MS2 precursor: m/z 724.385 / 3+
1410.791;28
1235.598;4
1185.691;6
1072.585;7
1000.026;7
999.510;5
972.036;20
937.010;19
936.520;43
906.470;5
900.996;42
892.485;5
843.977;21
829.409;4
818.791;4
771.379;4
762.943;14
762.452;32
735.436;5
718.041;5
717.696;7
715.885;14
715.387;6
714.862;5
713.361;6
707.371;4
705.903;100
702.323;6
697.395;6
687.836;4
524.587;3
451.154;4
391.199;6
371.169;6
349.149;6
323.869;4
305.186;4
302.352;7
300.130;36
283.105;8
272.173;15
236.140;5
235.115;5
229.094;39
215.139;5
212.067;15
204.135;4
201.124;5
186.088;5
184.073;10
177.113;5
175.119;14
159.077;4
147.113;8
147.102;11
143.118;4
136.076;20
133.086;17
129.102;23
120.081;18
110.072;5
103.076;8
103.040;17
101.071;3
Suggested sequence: NNAANYLPQISHLLNHVPR
Match confidence: firm, 99%
Next best: none close
Modifications: none
Chemical formula: C96H151N31O27
Theoretical neutral mass: 2170.1396 Da
Intensity explained: 63%
Bonds covered: 11 of 18
Ions assigned: 101.071: Imm-Q | 110.072: Imm-H | 136.076: Imm-Y | 175.119: y1 | 186.088: internal NA | 201.124: internal IS | 212.067: b2-NH3 | 229.094: b2 | 272.173: y2 | 283.105: b3-NH3 | 300.130: b3 | 349.149: internal ANY | 371.169: b4 | 391.199: internal NYL | 697.395: y12-NH3++ | 705.903: y12++ | 735.436: y6 | 762.452: y13++ | 843.977: y14++ | 892.485: y15-NH3++ | 900.996: y15++ | 936.520: y16++ | 972.036: y17++ | 1072.585: y9 | 1185.691: y10 | 1410.791: y12

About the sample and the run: Sample origin: Homo sapiens. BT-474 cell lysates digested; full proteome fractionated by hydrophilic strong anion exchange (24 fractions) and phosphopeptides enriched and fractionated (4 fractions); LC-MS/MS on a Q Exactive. Recorded for this sample: material: cultured breast cancer cells. Enzyme used for proteolysis: trypsin. The data were collected using HCD fragmentation.